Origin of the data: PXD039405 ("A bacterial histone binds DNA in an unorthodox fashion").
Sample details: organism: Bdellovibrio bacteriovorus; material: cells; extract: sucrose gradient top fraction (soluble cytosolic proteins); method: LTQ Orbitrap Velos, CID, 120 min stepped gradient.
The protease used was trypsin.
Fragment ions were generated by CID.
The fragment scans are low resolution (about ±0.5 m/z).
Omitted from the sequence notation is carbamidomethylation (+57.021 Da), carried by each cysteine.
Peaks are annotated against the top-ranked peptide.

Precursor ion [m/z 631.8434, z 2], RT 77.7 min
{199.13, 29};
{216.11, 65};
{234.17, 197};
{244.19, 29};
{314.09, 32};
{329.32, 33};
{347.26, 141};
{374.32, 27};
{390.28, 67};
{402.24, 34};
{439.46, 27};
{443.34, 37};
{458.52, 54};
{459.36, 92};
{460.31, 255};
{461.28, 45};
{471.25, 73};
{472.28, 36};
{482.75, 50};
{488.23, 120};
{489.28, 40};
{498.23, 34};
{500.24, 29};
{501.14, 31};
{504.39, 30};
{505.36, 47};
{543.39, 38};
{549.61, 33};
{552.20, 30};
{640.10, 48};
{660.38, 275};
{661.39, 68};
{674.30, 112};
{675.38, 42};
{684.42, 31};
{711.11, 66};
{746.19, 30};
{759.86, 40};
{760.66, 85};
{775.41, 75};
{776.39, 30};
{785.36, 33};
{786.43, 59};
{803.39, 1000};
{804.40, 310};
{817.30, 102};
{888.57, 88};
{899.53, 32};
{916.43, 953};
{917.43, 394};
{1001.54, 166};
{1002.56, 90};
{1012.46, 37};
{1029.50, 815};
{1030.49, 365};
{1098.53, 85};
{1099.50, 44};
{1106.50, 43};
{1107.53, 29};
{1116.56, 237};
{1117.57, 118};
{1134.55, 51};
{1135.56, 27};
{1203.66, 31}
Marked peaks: 803.39 [b7] | 916.43 [b8] | 1029.50 [b9] | 917.43 [b8 M+1] | 1030.49 [b9 M+1] | 804.40 [b7 M+1] | 660.38 [y6] | 460.31 [y4] | 1116.56 [b10] | 234.17 [y2] | 1001.54 [y9-H2O or a9] | 347.26 [y3] | 488.23 [b4] | 1117.57 [b10 M+1] | 674.30 [b6] | 1098.53 [b10-H2O] | 471.25 [b4-NH3] | 661.39 [y6 M+1] | 786.43 [b7-NH3] | 461.28 [y4 M+1] | 1106.50 [y10] | 675.38 [b6 M+1] | 489.28 [b4 M+1] | 1012.46 [b9-NH3] | 443.34 [y4-NH3] | 785.36 [b7-H2O] | 244.19 [b2] | 1107.53 [y10 M+1]
Suggested sequence: RSLMDAEIISK (high, 99%)
Formula: C53H95N15O18S
Theoretical neutral mass: 1261.6700 Da
Matched intensity: 78%
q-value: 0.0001
Taxon: Bdellovibrio bacteriovorus
Neutral mass: 1261.672 Da